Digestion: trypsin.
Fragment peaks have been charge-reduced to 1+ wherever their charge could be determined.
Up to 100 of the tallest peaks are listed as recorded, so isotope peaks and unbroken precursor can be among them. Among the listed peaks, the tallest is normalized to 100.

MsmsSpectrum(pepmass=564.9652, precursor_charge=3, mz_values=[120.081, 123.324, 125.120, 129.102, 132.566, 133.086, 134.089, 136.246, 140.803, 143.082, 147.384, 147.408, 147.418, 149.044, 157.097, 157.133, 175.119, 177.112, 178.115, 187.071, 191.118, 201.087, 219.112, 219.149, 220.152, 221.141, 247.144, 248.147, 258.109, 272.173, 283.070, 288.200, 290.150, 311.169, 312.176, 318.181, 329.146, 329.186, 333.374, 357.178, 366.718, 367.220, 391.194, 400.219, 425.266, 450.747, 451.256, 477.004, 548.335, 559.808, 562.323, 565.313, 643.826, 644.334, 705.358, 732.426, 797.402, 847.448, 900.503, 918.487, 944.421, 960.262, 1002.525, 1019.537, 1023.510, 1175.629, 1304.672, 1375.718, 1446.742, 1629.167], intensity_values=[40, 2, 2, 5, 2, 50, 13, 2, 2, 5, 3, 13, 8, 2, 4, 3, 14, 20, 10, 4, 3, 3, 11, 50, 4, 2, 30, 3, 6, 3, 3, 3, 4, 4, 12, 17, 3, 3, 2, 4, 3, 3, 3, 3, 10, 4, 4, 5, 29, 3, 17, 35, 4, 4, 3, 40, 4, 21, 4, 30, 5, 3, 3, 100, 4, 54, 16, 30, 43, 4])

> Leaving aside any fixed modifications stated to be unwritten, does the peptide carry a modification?
Nope.

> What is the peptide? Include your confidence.
1. VFAAEGVTADGLHLHR (99%)

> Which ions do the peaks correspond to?
m/z 1019.537: y9
m/z 1175.629: y11
m/z 219.149: a2
m/z 1446.742: y14
m/z 732.426: y6
m/z 120.081: Imm-F
m/z 1375.718: y13
m/z 247.144: b2
m/z 918.487: y8
m/z 847.448: y7
m/z 318.181: b3
m/z 562.323: y4
m/z 1304.672: y12
m/z 175.119: y1
m/z 312.176: y2
m/z 219.112: internal-FA
m/z 425.266: y3
m/z 258.109: internal-AEG
m/z 129.102: internal-GV-CO
m/z 143.082: internal-AA
m/z 797.402: y15++
m/z 157.097: internal-GV
m/z 187.071: internal-EG
m/z 450.747: y8-H2O++
m/z 290.150: internal-FAA
m/z 643.826: y12-H2O++
m/z 220.152: a2 M+1
m/z 357.178: internal-AEGV
m/z 191.118: internal-FA-CO
m/z 559.808: y10++
m/z 329.146: internal-AAEG
m/z 248.147: b2 M+1
m/z 366.718: y6++
m/z 201.087: internal-AE

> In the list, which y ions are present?
y1, y2, y3, y4, y6, y7, y8, y9, y10, y11, y12, y13, y14 and y15.

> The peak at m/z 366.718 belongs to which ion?
At m/z 366.718 the ion is y6++, which denotes the last 6 residues (GLHLHR), charge 2+.

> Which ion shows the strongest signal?
m/z 1019.537 is y9: the last 9 residues (TADGLHLHR), charge 1+.